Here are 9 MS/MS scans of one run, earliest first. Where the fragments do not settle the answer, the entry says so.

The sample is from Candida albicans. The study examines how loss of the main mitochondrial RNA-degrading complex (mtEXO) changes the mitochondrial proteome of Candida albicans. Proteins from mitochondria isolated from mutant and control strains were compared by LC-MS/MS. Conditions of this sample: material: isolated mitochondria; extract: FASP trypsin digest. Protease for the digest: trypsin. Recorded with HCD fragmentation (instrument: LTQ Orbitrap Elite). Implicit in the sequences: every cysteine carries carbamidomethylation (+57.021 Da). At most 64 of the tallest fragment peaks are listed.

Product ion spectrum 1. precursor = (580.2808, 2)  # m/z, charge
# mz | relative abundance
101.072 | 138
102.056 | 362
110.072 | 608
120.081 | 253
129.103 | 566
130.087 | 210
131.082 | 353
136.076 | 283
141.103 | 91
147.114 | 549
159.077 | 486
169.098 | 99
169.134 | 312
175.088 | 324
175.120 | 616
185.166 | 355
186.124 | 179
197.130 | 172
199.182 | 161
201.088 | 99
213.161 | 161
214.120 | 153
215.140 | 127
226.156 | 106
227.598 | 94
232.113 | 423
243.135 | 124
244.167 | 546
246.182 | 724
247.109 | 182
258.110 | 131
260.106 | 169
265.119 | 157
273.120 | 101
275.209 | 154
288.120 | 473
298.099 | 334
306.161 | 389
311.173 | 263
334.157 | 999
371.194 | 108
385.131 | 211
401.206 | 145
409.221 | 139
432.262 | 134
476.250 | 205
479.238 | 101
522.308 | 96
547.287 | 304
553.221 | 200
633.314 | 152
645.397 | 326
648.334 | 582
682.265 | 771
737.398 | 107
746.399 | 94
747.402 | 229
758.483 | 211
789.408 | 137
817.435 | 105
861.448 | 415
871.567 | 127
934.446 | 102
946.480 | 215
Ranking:
* EYESQLAYR picked at isotope +1 (tentative, 55%)
* other (tentative, 45%)
Precursor neutral mass: 1158.547 Da (M+1 peak)
Identified fragments: 175.12: y1 | 409.22: y3 | 522.31: y4 | 737.40: y6 | 102.06: a1 | 265.12: a2 | 101.07: imm(Q) | 136.08: imm(Y)

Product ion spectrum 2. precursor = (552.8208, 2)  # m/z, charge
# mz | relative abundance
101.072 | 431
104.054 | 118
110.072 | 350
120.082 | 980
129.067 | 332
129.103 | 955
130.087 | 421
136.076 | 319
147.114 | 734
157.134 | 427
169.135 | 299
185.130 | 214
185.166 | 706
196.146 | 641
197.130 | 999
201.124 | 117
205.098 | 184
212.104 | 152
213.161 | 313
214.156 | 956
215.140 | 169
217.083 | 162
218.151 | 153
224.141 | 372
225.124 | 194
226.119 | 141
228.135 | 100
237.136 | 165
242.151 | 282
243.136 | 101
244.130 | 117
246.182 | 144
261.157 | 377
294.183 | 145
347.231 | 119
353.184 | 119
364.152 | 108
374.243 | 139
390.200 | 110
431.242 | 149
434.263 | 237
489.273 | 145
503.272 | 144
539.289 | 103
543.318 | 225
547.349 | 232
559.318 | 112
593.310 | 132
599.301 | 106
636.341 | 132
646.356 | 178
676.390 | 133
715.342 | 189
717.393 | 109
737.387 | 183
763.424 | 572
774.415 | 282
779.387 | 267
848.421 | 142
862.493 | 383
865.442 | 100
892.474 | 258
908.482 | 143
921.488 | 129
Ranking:
* QLVSEISTVK picked at isotope +1 (confident, 99%)
Share of listed intensity explained: 37%
Precursor neutral mass: 1103.627 Da (M+1 peak)
Order not fixed by the main ion series: Q1-L2
Identified fragments: 147.11: y1 | 246.18: y2 | 347.23: y3 | 434.26: y4 | 547.35: y5 | 676.39: y6 | 763.42: y7 | 862.49: y8 | 242.15: b2 | 129.10: y1-H2O | 130.09: y1-NH3 | 224.14: b2-H2O | 225.12: b2-NH3 | 539.29: b5-H2O | 101.07: a1 | 214.16: a2 | 543.32: p-H2O(2+)

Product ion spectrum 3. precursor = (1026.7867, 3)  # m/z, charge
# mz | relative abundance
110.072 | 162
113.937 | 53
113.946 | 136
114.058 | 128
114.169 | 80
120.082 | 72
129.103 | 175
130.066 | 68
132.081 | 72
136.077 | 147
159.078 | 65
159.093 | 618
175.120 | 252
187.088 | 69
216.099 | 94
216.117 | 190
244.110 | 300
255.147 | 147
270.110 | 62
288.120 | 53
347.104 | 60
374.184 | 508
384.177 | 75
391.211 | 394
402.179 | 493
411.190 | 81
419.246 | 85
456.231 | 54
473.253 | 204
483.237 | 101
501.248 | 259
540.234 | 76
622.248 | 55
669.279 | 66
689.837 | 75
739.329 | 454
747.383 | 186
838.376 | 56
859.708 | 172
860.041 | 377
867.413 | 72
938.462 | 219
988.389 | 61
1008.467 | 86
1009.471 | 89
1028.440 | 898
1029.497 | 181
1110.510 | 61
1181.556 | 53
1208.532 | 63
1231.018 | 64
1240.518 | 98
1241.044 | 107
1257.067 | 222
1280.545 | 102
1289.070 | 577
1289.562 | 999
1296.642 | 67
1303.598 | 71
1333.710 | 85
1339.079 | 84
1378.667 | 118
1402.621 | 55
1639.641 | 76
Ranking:
* SAGWVPPSEEEM(ox)ATSTGYAGDAKPEEEHV picked at isotope +1 (fairly confident, 90%)
Share of listed intensity explained: 52%
Precursor neutral mass: 3077.338 Da (M+1 peak)
Order not fixed by the main ion series: S1-A2, P7-Y18, G20-D21, P24-E27, H28-V29
Identified fragments: 255.15: y2 | 739.33: y6 | 867.41: y7 | 938.46: y8 | 1110.51: y10 | 1181.56: y11 | 1240.52: y23(2+) | 1289.07: y24(2+) | 159.08: b2 | 216.10: b3 | 402.18: b4 | 501.25: b5 | 1208.53: y23-CH4SO(2+) | 1280.55: y24-NH3(2+) | 483.24: b5-H2O | 1339.08: b26-NH3(2+) | 374.18: a4 | 473.25: a5 | 411.19: int PPSE | 540.23: int PPSEE | 622.25: int PEEEH | 669.28: int PPSEEE | 110.07: imm(H) | 136.08: imm(Y) | 159.09: imm(W) | 1289.56: y24(2+)+i

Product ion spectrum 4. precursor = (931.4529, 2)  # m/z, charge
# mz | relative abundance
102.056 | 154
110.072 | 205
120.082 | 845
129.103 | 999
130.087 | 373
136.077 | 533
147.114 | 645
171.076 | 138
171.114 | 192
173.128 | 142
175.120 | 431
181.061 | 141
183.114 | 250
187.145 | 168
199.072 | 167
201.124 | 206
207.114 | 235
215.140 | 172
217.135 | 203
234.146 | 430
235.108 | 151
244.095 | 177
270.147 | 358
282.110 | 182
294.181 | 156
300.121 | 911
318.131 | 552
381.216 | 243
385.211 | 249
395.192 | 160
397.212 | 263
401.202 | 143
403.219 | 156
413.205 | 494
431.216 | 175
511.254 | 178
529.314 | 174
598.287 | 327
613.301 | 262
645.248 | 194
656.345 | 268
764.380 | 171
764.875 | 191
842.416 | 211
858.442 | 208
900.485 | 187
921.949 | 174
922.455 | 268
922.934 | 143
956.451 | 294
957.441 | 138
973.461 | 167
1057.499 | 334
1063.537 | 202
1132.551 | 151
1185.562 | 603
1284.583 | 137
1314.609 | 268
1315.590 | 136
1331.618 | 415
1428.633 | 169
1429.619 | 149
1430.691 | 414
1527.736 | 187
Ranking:
* ESTIVDDKDFLSNYSK picked at isotope +1 (confident, 99%)
Share of listed intensity explained: 57%
Precursor neutral mass: 1860.891 Da (M+1 peak)
Order not fixed by the main ion series: E1-T3, D6-K8, F10-L11
Identified fragments: 147.11: y1 | 234.15: y2 | 397.21: y3 | 511.25: y4 | 598.29: y5 | 858.44: y7 | 973.46: y8 | 1331.62: y11 | 1430.69: y12 | 318.13: b3 | 431.22: b4 | 129.10: y1-H2O | 130.09: y1-NH3 | 956.45: y8-NH3 | 199.07: b2-H2O | 300.12: b3-H2O | 413.21: b4-H2O | 102.06: a1 | 403.22: a4 | 921.95: p-H2O(2+) | 173.13: int LS-CO | 183.11: int LS-H2O | 187.15: int TI-CO | 201.12: int LS | 215.14: int TI | 120.08: imm(F) | 136.08: imm(Y) | 922.46: p-H2O(2+)+i

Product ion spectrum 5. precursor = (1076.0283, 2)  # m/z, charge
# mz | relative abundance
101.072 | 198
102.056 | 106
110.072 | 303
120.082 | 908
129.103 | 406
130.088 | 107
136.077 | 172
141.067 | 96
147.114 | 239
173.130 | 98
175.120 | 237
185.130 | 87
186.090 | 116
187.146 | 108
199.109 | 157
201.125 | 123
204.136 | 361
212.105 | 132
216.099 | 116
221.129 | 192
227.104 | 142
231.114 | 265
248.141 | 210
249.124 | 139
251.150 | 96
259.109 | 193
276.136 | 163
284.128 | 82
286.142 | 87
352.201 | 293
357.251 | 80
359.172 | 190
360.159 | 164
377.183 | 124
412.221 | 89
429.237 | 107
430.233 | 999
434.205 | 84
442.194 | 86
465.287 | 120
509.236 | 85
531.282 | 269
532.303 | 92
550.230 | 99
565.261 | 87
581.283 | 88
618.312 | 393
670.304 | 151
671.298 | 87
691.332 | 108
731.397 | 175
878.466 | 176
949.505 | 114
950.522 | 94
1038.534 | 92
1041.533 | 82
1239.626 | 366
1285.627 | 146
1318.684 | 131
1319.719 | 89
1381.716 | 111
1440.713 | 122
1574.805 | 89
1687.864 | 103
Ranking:
* QFTFGQSNPTYFLSTPEGK picked at isotope +2 (confident, 99%)
Share of listed intensity explained: 72%
Precursor neutral mass: 2150.042 Da (M+2 peak)
Order not fixed by the main ion series: Q1-F2, F4-G5, S7-N8, P9-T10, P16-E17
Identified fragments: 147.11: y1 | 204.14: y2 | 430.23: y4 | 531.28: y5 | 618.31: y6 | 731.40: y7 | 878.47: y8 | 1041.53: y9 | 1239.63: y11 | 1440.71: y13 | 276.14: b2 | 377.18: b3 | 581.28: b5 | 129.10: y1-H2O | 130.09: y1-NH3 | 412.22: y4-H2O | 259.11: b2-NH3 | 359.17: b3-H2O | 360.16: b3-NH3 | 691.33: b6-H2O | 101.07: a1 | 248.14: a2 | 173.13: int LS-CO | 186.09: int GQ | 199.11: int PT | 201.13: int LS | 212.11: int NP | 216.10: int QS | 221.13: int FT-CO | 227.10: int PE | 231.11: int FT-H2O | 249.12: int FT | 284.13: int PEG | 286.14: int STP | 434.21: int TFGQ | 102.06: imm(E) | 120.08: imm(F) | 136.08: imm(Y)

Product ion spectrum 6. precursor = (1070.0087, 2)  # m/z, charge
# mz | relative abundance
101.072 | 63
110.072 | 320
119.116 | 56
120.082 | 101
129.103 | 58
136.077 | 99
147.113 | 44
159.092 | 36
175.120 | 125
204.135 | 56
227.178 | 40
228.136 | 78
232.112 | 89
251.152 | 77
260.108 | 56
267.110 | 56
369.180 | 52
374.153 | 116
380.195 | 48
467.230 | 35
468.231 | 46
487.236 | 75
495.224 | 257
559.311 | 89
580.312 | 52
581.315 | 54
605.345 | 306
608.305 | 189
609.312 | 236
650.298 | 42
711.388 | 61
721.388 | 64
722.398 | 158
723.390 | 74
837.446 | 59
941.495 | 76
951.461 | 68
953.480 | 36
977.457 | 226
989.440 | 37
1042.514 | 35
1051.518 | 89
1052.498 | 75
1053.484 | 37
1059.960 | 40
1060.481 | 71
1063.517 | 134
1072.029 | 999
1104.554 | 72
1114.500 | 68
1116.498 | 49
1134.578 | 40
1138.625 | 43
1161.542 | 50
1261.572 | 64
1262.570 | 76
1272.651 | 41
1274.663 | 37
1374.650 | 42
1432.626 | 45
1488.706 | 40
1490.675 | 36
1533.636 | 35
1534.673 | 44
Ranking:
* CVNLYNIFHPCDPVAYR picked at isotope +1 (confident, 99%)
Share of listed intensity explained: 33%
Precursor neutral mass: 2138.003 Da (M+1 peak)
Order not fixed by the main ion series: C1-V2, P10-D12, P13-Y16
Identified fragments: 175.12: y1 | 605.35: y5 | 977.46: y8 | 1114.50: y9 | 1261.57: y10 | 1374.65: y11 | 1488.71: y12 | 260.11: b2 | 374.15: b3 | 487.24: b4 | 650.30: b5 | 1161.54: b9 | 1533.64: b12 | 232.11: a2 | 1060.48: p-H2O(2+) | 110.07: imm(H) | 120.08: imm(F) | 136.08: imm(Y) | 1262.57: y10+i

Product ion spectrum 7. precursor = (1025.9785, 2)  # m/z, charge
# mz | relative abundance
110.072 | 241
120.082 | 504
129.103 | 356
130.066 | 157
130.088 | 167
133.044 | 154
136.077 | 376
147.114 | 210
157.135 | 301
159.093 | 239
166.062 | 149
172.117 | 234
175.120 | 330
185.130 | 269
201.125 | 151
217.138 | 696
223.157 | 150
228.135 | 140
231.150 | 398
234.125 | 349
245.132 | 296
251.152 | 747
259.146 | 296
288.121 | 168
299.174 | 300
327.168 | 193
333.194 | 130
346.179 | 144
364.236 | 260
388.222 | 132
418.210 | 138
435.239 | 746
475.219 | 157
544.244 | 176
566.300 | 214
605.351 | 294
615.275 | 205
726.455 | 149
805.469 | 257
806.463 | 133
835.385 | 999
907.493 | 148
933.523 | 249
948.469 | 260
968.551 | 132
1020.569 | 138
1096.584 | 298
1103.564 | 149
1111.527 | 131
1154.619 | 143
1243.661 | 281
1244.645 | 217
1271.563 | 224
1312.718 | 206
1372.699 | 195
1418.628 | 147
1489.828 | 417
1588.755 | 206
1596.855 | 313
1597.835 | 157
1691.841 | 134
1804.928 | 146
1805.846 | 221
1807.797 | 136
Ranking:
* MIGCSEEFYQSLGLPYR picked at isotope +1 (confident, 99%)
Share of listed intensity explained: 32%
Precursor neutral mass: 2049.942 Da (M+1 peak)
Order not fixed by the main ion series: M1-I2, G3-C4, S5-E6, S11-L12, G13-L14, P15-Y16
Identified fragments: 175.12: y1 | 435.24: y3 | 605.35: y5 | 805.47: y7 | 933.52: y8 | 1096.58: y9 | 1243.66: y10 | 1372.70: y11 | 1588.76: y13 | 1805.85: y15 | 245.13: b2 | 418.21: y3-NH3 | 217.14: a2 | 120.08: imm(F) | 133.04: imm(C(cam)) | 136.08: imm(Y)

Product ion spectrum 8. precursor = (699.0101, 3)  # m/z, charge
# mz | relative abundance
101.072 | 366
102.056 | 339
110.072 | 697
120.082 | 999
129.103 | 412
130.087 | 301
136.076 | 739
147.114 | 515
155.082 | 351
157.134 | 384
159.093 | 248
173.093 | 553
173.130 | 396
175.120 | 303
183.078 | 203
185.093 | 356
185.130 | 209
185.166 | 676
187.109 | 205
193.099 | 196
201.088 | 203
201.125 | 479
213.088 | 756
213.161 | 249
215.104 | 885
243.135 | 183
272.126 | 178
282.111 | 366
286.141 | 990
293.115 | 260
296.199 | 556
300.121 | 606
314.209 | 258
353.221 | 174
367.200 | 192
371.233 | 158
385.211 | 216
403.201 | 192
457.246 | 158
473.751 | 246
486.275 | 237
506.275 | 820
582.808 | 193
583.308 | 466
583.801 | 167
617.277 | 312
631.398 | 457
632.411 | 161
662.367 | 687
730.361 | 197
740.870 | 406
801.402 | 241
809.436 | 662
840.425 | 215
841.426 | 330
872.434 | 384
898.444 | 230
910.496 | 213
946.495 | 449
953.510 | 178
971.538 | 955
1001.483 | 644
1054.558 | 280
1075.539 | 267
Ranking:
* EAPDSIYELEHFGVPFSR picked at isotope +2 (confident, 99%)
Share of listed intensity explained: 35%
Precursor neutral mass: 2094.008 Da (M+2 peak)
Order not fixed by the main ion series: E1-A2, D4-I6, Y7-L9, G13-V14, P15-S17
Identified fragments: 175.12: y1 | 506.28: y4 | 662.37: y6 | 809.44: y7 | 946.50: y8 | 473.75: y8(2+) | 1075.54: y9 | 740.87: y12(2+) | 898.44: y15(2+) | 201.09: b2 | 183.08: b2-H2O | 102.06: a1 | 173.09: a2 | 282.11: int PDS-H2O | 300.12: int PDS | 110.07: imm(H) | 120.08: imm(F) | 136.08: imm(Y)

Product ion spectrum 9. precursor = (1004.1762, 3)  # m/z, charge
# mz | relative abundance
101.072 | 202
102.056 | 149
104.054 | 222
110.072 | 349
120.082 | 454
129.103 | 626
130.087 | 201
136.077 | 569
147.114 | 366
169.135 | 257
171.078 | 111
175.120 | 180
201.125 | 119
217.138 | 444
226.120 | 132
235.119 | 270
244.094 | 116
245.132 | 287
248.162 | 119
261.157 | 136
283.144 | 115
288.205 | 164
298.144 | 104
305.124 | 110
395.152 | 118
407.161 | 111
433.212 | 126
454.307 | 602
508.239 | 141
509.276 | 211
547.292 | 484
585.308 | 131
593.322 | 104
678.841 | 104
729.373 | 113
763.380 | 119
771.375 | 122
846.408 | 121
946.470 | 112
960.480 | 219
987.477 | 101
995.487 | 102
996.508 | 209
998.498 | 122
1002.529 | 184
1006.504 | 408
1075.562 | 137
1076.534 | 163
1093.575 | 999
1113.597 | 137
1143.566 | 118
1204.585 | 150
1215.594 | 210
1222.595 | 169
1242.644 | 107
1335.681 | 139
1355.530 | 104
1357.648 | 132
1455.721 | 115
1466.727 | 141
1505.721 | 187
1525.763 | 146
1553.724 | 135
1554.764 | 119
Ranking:
* LMTSFPHVETVNVSMLEPPKFDFNTK picked at isotope +2 (fairly confident, 95%)
* LMTSFPHVETVN(deam)VSMLEPPKFDFNTK picked at isotope +1 (doubtful, 5%)
Deamidation and a 13C precursor both add about 1 Da.
Share of listed intensity explained: 57%
Precursor neutral mass: 3009.507 Da (M+2 peak)
Order not fixed by the main ion series: L1-M2, T3-S4, F5-T10, P19-K20, F21-D22, F23-N24
Identified fragments, taking the likeliest candidate: 147.11: y1 | 248.16: y2 | 509.28: y4 | 771.38: y6 | 996.51: y8 | 1093.58: y9 | 547.29: y9(2+) | 1222.60: y10 | 1335.68: y11 | 1466.73: y12 | 245.13: b2 | 433.21: b4 | 1143.57: b10 | 1242.64: b11 | 678.84: b12(2+) | 1455.72: b13 | 129.10: y1-H2O | 130.09: y1-NH3 | 1075.56: y9-H2O | 1076.53: y9-NH3 | 1204.59: y10-H2O | 1525.76: b14-NH3 | 763.38: b14-NH3(2+) | 998.50: b18-NH3(2+) | 217.14: a2 | 201.13: int TV | 235.12: int PH | 585.31: int PPKFD | 102.06: imm(E) | 104.05: imm(M) | 110.07: imm(H) | 120.08: imm(F)